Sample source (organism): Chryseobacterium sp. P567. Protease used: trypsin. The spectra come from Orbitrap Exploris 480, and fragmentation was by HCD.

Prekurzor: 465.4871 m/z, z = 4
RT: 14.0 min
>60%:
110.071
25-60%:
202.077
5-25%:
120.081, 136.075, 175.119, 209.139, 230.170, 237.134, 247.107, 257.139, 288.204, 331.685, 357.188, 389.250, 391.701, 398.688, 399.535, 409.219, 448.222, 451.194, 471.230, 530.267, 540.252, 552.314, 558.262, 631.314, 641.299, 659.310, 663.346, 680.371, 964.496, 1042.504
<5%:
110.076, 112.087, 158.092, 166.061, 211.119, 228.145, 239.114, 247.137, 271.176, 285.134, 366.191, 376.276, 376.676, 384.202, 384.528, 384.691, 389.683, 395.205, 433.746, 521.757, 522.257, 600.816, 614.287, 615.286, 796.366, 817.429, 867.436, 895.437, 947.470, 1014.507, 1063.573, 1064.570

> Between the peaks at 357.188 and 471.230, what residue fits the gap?
The gap equals 114.042 and corresponds to asparagine (N), which has a residue mass of 114.043.

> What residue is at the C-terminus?
It is arginine (R).

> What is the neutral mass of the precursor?
Result 1857.919 Da; calc: (m/z − 1.00728) × 4.

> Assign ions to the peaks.
175.12	y1 +R
288.20	y2 +L
389.25	y3 +T
552.31	y4 +Y
680.37	y5 +Q
817.43	y6 +H
409.22	y6^2
964.50	y7 +F
1063.57	y8 +V
600.82	y9^2 +H
228.15	b2 +RA
357.19	b3 +E
471.23	b4 +N
558.26	b5 +S
659.31	b6 +T
796.37	b7 +H
398.69	b7^2
895.44	b8 +V
448.22	b8^2
1042.50	b9 +F
521.76	b9^2
158.09	y1-NH3
271.18	y2-NH3
663.35	y5-NH3
331.69	y5-H2O^2
947.47	y7-NH3
211.12	b2-NH3
540.25	b5-H2O
641.30	b6-H2O
389.68	b7-H2O^2
530.27	a5
631.31	a6
1014.51	a9
209.14	internal HV-CO
237.13	internal HV
239.11	internal TH
257.14	internal FH-CO
285.13	internal FH
384.20	internal HVF
110.07	H immonium
112.09	R-NH3 immonium
120.08	F immonium
136.08	Y immonium
522.26	b9^2 isotope
1064.57	y8 isotope

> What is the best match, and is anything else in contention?
RAENSTHVFHQYTLR (prob. 99%)

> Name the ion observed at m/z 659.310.
The signal at m/z 659.310 is annotated b6: the first 6 residues (RAENST), charge 1+.